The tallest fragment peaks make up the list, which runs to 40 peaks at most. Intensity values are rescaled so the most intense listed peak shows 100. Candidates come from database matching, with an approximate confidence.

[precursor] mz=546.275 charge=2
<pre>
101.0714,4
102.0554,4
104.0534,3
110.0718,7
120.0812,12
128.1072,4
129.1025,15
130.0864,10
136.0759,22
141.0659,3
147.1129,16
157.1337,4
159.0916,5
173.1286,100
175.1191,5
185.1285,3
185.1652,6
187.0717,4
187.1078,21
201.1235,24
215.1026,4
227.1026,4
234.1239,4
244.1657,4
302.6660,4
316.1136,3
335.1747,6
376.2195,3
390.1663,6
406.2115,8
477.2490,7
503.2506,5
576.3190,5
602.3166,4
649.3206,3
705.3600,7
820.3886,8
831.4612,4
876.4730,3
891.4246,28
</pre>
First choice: SIADEVAAGMK
Match confidence: 99%
Modified residues: none; Backbone bonds with an ion: 8 of 10; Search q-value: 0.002; Precursor neutral mass: 1090.535 Da; Stretches of unproven order: S1-I2, G9-M10
Fragment ions: 102.0554 imm. E | 104.0534 imm. M | 129.1025 y1-H2O | 130.0864 y1-NH3 | 147.1129 y1 | 157.1337 internal-IA-CO | 173.1286 a2 | 185.1285 internal-IA | 187.0717 internal-AD | 201.1235 b2 | 244.1657 a3 | 316.1136 internal-ADE | 335.1747 y3 | 406.2115 y4 | 477.2490 y5 | 576.3190 y6 | 705.3600 y7 | 820.3886 y8 | 891.4246 y9

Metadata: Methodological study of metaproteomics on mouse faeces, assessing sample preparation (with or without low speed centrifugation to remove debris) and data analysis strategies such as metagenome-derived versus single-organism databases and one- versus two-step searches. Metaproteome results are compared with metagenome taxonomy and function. Sample conditions: organism: mouse gut metagenome; material: faeces. Proteolysis: trypsin. MS2 spectra: HCD, acquired on Q Exactive HF.